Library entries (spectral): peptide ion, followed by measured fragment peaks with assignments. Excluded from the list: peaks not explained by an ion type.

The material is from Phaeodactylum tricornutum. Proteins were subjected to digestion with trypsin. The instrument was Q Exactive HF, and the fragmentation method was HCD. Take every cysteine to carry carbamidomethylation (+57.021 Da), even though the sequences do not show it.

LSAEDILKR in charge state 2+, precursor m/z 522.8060
175.119  1.000 "y1"
201.124  0.615 "b2"
931.513  0.435 "y8"
173.128  0.397 "a2"
644.408  0.371 "y5"
844.489  0.340 "y7"
773.446  0.318 "y6"
183.114  0.209 "b2-18"
529.376  0.178 "y4"
158.092  0.161 "y1-17"
102.055  0.131 "imm E"
Estimated confidence: 99%

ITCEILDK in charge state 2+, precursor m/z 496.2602
129.102  1.000 "y1-18"
147.113  0.850 "y1"
130.086  0.574 "y1-17"
375.223  0.573 "y3"
187.144  0.562 "a2"
470.299  0.469 "y4-18"
262.139  0.437 "y2"
391.127  0.426 "int(TCE)"
403.163  0.422 "int(CEI)"
878.427  0.388 "y7"
133.042  0.279 "imm C(cam)"
777.377  0.250 "y6"
488.306  0.232 "y4"
215.138  0.214 "b2"
504.210  0.214 "b4"
Estimated confidence: 99%

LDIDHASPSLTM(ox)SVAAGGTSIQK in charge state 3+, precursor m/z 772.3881
129.102  1.000 "y1-18"
832.453  0.976 "y9"
690.378  0.573 "y7"
147.113  0.546 "y1"
752.358  0.536 "b7"
201.123  0.482 "a2"
761.411  0.451 "y8"
258.145  0.396 "y2-17"
229.118  0.365 "b2"
1049.519  0.356 "b10"
130.086  0.341 "y1-17"
665.322  0.336 "b6"
918.430  0.294 "b9-18"
1132.561  0.289 "b11-18"
1150.572  0.272 "b11"
275.172  0.252 "y2"
1018.539  0.169 "y11"
Estimated confidence: 99%

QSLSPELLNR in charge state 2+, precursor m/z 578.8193
175.119  1.000 "y1"
741.423  0.984 "y6"
828.461  0.482 "y7"
198.087  0.447 "b2-18"
102.055  0.422 "imm E"
101.071  0.388 "a1"
515.328  0.316 "y4"
644.364  0.268 "y5"
941.528  0.242 "y8"
158.093  0.138 "y1-17"
188.102  0.106 "a2"
340.188  0.101 "int(PEL)"
272.136  0.097 "y2-17"
Estimated confidence: 99%